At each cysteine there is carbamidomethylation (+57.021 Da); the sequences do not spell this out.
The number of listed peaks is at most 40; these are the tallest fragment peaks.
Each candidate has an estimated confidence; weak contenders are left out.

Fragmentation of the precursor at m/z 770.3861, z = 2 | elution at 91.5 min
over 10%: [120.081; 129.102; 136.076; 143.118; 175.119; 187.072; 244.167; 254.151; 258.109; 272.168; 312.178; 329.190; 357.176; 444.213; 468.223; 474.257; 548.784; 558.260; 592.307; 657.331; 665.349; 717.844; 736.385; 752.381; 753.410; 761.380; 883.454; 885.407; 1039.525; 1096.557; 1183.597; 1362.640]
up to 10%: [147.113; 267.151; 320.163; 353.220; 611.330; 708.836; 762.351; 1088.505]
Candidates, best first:
- DAAVSGGVFAPQQHR, near certain
Chemical formula: C66H102N22O21
Monoisotopic mass: 1538.7590 Da
Explained intensity: 66%
Neutral mass: 1538.758 Da
Peak assignments:
- 120.08: immonium F
- 175.12: y_1
- 187.07: b_2
- 258.11: b_3
- 312.18: y_2
- 357.18: b_4
- 444.21: b_5
- 548.78: y_10++
- 558.26: b_7
- 592.31: y_11++
- 657.33: b_8
- 665.35: y_5
- 736.39: y_6
- 761.38: precursor-H2O++
- 883.45: y_7
- 1096.56: y_10
- 1183.60: y_11

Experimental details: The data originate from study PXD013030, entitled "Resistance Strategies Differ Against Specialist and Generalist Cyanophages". Proteins were cut into peptides with trypsin. Fragmentation was carried out by HCD, with Q Exactive as the instrument.